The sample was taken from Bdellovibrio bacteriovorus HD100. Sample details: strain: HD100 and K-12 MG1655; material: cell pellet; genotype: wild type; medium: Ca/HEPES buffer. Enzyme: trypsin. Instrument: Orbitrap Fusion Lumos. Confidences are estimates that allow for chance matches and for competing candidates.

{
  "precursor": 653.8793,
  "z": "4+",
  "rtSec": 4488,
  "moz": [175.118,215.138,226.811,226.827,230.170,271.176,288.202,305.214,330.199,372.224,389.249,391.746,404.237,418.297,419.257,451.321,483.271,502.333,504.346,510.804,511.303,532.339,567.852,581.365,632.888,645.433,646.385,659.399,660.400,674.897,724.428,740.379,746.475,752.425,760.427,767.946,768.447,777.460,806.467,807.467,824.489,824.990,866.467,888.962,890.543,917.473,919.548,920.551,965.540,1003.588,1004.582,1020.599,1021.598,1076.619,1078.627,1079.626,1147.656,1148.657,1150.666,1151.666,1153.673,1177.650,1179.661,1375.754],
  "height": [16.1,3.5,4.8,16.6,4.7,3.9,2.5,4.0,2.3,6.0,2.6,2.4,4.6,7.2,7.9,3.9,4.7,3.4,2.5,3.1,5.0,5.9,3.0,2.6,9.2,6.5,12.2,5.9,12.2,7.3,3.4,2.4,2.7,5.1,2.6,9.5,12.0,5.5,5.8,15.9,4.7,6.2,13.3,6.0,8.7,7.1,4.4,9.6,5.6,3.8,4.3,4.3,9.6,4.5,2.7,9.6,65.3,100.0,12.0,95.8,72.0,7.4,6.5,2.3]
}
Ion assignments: 175.118 is y1, 1020.599 is y7, 510.804 is y7(2+), 674.897 is y10(2+), 724.428 is y11(2+), 767.946 is y12(2+), 824.489 is y13(2+), 418.297 is b1, 581.365 is b2, 752.425 is b5, 866.467 is b6, 965.540 is b7, 1078.627 is b8, 1003.588 is y7-NH3, 1147.656 is b9-H2O, 305.214 is tag ion, 768.447 is y12(2+) M+1, 824.990 is y13(2+) M+1
Likeliest peptide: (+304.21)-IYGGGNVISVSQIGEGIGK(+304.21)R (confidence 0.99)
Modifications: a TMTpro tag on the N-terminus and a TMTpro tag on K19
Chemical formula: C103[13C]14H196N28[15N]4O34
Theoretical neutral mass: 2611.4943 Da
Error: -2.4 ppm
From protein: Probable chemoreceptor glutamine deamidase CheD (cheB, Q6MQ99)
Protein positions: 87-106
Protein's organism: Bdellovibrio bacteriovorus